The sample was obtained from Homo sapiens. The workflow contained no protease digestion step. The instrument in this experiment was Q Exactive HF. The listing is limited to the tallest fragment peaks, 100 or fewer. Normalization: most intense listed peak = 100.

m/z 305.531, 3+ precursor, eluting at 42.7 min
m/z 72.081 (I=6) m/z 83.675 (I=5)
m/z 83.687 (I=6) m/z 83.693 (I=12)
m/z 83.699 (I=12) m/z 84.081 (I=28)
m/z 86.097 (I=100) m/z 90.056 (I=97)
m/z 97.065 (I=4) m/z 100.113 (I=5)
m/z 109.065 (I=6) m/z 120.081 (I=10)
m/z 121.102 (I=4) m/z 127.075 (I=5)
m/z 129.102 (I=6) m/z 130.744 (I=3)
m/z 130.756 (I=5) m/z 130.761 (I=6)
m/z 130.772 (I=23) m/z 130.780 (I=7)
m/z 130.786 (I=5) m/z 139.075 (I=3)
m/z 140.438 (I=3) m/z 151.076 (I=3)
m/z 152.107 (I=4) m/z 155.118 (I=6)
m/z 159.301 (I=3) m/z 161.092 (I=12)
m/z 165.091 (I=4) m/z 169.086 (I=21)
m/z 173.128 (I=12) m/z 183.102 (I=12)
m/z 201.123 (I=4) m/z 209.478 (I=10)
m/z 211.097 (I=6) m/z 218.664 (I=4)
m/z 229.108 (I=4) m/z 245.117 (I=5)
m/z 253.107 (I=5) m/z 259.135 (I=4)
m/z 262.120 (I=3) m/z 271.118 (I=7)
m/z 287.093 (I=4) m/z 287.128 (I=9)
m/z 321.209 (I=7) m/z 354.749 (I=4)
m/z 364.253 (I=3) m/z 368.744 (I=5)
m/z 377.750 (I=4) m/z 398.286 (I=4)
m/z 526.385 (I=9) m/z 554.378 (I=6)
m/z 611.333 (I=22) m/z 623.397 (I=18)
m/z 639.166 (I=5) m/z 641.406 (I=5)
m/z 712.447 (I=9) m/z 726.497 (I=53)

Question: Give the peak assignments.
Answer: 90.056 [y1 +A], 161.092 [y2 +A], 398.286 [b3 +KLR], 554.378 [b5 +GV], 641.406 [b6 +S], 321.209 [b6 2+], 377.750 [b7 2+ +L], 623.397 [b6-H2O], 368.744 [b7-H2O 2+], 526.385 [a5], 173.128 [internal SL-CO], 201.123 [internal SL], 72.081 [immonium V], 84.081 [immonium K-NH3], 86.097 [immonium L/I]

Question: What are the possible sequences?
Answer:
1. KLRGVSLAA | very strong, 98%

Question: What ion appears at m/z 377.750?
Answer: m/z 377.750 is b7 2+: the first 7 residues (KLRGVSL), charge 2+.

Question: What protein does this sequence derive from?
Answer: Collagen alpha-5(IV) chain (COL4A5, P29400), residues 2 to 10.

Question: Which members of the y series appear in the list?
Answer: y1 and y2.

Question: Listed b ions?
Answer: b3, b5, b6 and b7.